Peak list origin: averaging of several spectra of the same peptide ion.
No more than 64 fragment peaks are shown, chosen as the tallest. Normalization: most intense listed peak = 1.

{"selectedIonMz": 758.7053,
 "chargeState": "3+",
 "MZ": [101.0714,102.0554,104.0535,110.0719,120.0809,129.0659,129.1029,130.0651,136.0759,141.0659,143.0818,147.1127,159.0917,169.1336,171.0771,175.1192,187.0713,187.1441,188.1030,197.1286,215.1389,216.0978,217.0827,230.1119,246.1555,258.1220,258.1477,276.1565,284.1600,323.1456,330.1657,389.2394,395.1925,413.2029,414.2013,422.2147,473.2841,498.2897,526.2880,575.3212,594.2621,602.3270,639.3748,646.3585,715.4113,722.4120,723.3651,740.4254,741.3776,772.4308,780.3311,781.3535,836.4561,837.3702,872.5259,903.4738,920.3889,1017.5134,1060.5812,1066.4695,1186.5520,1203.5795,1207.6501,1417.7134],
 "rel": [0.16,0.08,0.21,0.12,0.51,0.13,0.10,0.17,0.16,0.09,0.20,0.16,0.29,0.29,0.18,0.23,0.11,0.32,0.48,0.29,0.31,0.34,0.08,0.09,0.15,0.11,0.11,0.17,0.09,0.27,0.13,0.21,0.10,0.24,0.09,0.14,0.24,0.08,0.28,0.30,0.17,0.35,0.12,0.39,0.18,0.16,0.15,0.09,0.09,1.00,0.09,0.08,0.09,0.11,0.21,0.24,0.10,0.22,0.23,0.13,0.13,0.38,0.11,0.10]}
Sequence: ANHVGDWGTQ(+0.98)FGMLIAWLEK
Estimated confidence: high
Calculated mass: 2273.0939 Da
Intensity explained: 33%
Cleavages seen: 13 of 19
Order not fixed by the main ion series: A1-H3, G5-D6, T9-Q10, G12-M13
Peak assignments:
imm E: 102.06
imm M: 104.05
imm H: 110.07
imm F: 120.08
y1-H2O+: 129.10
y2-NH3++: 130.07
y1+: 147.11
imm W: 159.09
y2-H2O+: 258.15
y2+: 276.16
b3+: 323.15
y3+: 389.24
b4+: 422.21
y4+: 575.32
b6+: 594.26
y5+: 646.36
b7+: 780.33
b8+: 837.37
y7+: 872.53
b9-H2O+: 920.39
y9+: 1060.58
y10+: 1207.65

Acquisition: Organism of origin: Escherichia coli. How were the ions fragmented? By HCD.